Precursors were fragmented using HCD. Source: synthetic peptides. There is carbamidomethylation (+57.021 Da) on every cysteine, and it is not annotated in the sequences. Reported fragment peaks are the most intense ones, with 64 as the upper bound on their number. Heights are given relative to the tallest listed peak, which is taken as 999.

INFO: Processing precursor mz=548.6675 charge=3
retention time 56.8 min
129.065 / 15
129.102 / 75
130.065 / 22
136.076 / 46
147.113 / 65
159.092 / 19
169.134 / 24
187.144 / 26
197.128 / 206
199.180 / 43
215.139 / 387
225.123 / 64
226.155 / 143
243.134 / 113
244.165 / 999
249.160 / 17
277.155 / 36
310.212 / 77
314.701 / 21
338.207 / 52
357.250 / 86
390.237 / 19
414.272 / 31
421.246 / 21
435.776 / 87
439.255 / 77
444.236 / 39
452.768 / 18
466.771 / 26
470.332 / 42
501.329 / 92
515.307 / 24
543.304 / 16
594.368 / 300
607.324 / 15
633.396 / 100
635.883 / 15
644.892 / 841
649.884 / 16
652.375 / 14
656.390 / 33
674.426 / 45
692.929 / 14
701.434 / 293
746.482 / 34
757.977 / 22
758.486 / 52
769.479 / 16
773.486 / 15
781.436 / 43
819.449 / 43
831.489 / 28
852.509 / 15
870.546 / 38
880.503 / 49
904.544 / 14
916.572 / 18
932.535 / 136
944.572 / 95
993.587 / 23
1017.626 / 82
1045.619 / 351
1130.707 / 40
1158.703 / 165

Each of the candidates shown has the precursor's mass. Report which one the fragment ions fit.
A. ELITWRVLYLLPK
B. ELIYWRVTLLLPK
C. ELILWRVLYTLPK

The answer is A. Matching b and y ions: 12 for A, 8 for B and 7 for C.

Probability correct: 99%
Identified fragments:
  129.102 y1-H2O
  136.076 Y immonium
  147.113 y1
  159.092 W immonium
  215.139 a2
  225.123 b2-H2O
  226.155 y2-H2O
  243.134 b2
  244.165 y2
  249.160 LY-CO internal
  277.155 LY internal
  338.207 b3-H2O
  357.250 y3
  390.237 LYL internal
  439.255 b4-H2O
  444.236 TWR internal
  470.332 y4
  501.329 y8++
  543.304 TWRV internal
  594.368 y9++
  633.396 y5
  635.883 y10-H2O++
  644.892 y10++
  701.434 y11++
  746.482 y6
  757.977 y12++
  781.436 b6-H2O
  880.503 b7-H2O
  993.587 b8-H2O